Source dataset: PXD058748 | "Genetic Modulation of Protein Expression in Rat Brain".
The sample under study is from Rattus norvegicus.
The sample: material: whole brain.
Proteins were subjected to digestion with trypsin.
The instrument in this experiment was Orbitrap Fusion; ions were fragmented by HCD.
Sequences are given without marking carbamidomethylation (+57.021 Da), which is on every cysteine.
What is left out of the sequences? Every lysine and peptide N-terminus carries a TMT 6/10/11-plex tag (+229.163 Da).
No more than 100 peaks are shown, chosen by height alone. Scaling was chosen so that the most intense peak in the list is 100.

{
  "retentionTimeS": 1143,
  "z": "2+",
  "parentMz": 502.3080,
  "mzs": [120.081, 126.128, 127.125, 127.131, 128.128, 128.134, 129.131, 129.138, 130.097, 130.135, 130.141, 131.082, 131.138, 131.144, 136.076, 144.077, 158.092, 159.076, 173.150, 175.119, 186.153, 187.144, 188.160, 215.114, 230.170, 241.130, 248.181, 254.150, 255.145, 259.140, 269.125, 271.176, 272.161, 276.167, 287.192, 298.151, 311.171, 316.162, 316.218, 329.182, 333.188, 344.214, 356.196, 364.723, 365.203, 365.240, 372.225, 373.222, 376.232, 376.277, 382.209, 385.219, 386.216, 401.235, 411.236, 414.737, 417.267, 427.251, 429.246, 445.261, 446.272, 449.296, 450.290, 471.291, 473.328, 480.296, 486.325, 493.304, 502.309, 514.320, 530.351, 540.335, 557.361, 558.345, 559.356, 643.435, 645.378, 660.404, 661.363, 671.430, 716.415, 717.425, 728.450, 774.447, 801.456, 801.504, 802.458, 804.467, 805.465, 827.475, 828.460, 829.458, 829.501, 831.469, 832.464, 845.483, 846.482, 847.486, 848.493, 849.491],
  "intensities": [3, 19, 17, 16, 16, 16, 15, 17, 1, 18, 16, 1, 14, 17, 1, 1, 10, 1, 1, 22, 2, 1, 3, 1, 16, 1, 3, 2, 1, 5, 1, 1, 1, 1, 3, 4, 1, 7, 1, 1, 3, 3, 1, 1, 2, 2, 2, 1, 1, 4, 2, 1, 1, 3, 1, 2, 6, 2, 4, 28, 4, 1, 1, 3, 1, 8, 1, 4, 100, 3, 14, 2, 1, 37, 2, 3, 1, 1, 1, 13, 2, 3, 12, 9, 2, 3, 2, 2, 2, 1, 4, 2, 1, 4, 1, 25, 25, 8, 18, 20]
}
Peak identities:
- 175.119: y(1) +R
- 276.167: y(2) +T
- 333.188: y(3) +G
- 446.272: y(4) +L
- 559.356: y(5) +I
- 660.404: y(6) +T
- 717.425: y(7) +G
- 287.192: b(1) +G
- 344.214: b(2) +G
- 445.261: b(3) +T
- 558.345: b(4) +I
- 671.430: b(5) +L
- 728.450: b(6) +G
- 829.501: b(7) +T
- 158.092: y(1)-17
- 259.140: y(2)-17
- 316.162: y(3)-17
- 429.246: y(4)-17
- 271.176: y(5)-18^2
- 427.251: b(3)-18
- 540.335: b(4)-18
- 316.218: a(2)
- 417.267: a(3)
- 530.351: a(4)
- 643.435: a(5)
- 801.504: a(7)
- 493.304: prec-18^2
- 502.309: prec^2
- 131.082: int GT-28
- 159.076: int GT
- 254.150: int GTI-18
- 272.161: int GTI
- 230.170: whole tag
- 126.128: reporter ion
- 127.125: reporter ion
- 127.131: reporter ion
- 128.128: reporter ion
- 128.134: reporter ion
- 129.131: reporter ion
- 129.138: reporter ion
- 130.135: reporter ion
- 130.141: reporter ion
- 131.138: reporter ion
- 131.144: reporter ion
Top candidate: GGTILGTR (0.99)
Error: -1.0 ppm
Matched intensity: 71%
Cleavages seen: 7 of 7
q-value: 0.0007
Organism: Rattus norvegicus
Observed mass: 1002.601 Da
Order not shown by the fragments: none